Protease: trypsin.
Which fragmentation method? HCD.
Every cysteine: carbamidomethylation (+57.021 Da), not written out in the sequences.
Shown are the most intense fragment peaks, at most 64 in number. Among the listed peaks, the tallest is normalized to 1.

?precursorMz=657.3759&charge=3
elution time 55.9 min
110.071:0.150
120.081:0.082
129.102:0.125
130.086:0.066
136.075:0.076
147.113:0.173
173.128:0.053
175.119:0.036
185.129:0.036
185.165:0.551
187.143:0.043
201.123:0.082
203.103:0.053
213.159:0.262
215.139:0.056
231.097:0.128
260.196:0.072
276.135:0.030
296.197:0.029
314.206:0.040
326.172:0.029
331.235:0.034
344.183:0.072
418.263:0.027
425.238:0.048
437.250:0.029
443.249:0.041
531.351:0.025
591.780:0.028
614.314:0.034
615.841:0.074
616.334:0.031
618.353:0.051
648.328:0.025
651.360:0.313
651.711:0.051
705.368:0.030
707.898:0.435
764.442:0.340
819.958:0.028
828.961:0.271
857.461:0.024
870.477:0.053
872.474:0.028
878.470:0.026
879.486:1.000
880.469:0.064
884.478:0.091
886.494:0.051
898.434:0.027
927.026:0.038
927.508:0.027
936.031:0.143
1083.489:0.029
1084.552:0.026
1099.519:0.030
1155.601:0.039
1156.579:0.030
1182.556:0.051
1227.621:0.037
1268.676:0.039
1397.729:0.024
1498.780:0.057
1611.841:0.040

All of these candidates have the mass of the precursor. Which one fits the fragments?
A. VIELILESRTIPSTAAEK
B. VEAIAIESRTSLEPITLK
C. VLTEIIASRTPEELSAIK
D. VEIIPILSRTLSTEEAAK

Candidate C: VLTEIIASRTPEELSAIK. Ion types: b and y; matched: 4 for A, 3 for B, 16 for C and 3 for D.

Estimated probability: 0.99
Peak assignments: 129.102 y1-H2O, 130.086 y1-NH3, 147.113 y1, 185.129 IA internal, 185.165 a2, 187.143 LT-CO internal, 201.123 y4-NH3 2+, 203.103 TE-CO internal, 213.159 b2, 215.139 LT internal, 231.097 TE internal, 260.196 y2, 296.197 b3-H2O, 314.206 b3, 326.172 LTE-H2O internal, 331.235 y3, 344.183 LTE internal, 418.263 y4, 425.238 b4-H2O, 443.249 b4, 531.351 y5, 615.841 y11 2+, 651.360 y12 2+, 651.711 p-NH3 3+, 707.898 y13 2+, 764.442 y14 2+, 819.958 y15-H2O 2+, 828.961 y15 2+, 870.477 y16-H2O 2+, 879.486 y16 2+, 886.494 y8, 927.026 y17-H2O 2+, 927.508 y17-NH3 2+, 936.031 y17 2+